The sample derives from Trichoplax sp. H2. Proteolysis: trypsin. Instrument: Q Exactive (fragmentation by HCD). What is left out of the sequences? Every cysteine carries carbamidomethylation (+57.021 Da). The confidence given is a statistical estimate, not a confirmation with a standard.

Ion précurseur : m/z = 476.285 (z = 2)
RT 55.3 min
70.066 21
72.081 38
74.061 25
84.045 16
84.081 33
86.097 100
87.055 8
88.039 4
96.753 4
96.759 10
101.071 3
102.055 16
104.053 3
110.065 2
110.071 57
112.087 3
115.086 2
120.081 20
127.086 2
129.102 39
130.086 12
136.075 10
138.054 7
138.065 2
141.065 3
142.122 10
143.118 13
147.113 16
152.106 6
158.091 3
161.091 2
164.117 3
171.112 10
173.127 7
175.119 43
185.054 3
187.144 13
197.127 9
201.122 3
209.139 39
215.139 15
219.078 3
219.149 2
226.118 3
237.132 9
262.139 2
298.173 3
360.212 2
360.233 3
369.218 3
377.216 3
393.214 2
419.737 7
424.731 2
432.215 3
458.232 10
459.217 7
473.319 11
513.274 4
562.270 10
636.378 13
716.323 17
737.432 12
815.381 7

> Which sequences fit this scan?
LTTYLGKR
Probability: 0.99

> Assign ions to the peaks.
175.119 (y1), 360.233 (y3), 473.319 (y4), 636.378 (y5), 737.432 (y6), 369.218 (y6 2+), 419.737 (y7 2+), 215.139 (b2), 158.091 (y1-NH3), 360.212 (y6-H2O 2+), 197.127 (b2-H2O), 298.173 (b3-H2O), 187.144 (a2), 74.061 (Imm-T), 84.081 (Imm-K-NH3), 86.097 (Imm-L/I), 112.087 (Imm-R-NH3), 136.075 (Imm-Y)

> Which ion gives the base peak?
mz=86.097; ion=Imm-L/I; description=the immonium ion of leucine or isoleucine